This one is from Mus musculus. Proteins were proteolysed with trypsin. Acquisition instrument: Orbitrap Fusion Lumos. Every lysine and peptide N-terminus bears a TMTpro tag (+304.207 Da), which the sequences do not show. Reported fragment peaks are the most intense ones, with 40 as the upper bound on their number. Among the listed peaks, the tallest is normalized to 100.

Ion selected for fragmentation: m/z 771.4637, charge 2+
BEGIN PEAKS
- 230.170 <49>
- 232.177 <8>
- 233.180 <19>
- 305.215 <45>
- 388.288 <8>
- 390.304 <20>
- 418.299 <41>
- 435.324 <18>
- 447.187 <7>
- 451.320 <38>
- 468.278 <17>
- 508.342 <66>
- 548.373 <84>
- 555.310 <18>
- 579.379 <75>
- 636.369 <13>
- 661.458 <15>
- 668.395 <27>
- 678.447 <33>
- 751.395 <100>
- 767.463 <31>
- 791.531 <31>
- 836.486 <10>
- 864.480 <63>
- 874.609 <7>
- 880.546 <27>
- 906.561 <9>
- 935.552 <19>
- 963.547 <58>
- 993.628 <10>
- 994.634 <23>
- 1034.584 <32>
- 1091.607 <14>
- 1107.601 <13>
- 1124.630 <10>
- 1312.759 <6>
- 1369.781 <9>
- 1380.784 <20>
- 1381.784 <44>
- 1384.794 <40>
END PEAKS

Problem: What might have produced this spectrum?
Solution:
- LW[Dioxidation]DLVAGK | 90%

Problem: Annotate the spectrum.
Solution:
451.320	y1
508.342	y2
579.379	y3
678.447	y4
791.531	y5
906.561	y6
1124.630	y7
418.299	b1
636.369	b2
751.395	b3
864.480	b4
963.547	b5
1034.584	b6
1091.607	b7
1107.601	y7-17
390.304	a1
836.486	a4
935.552	a5
447.187	int. W[Dioxidation]DL
305.215	intact tag

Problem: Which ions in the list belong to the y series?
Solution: y1, y2, y3, y4, y5, y6 and y7.

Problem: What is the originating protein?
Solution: Pleiotropic regulator 1 (Plrg1, Q922V4), residues 355 to 362.

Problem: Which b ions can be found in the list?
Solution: b1, b2, b3, b4, b5, b6 and b7.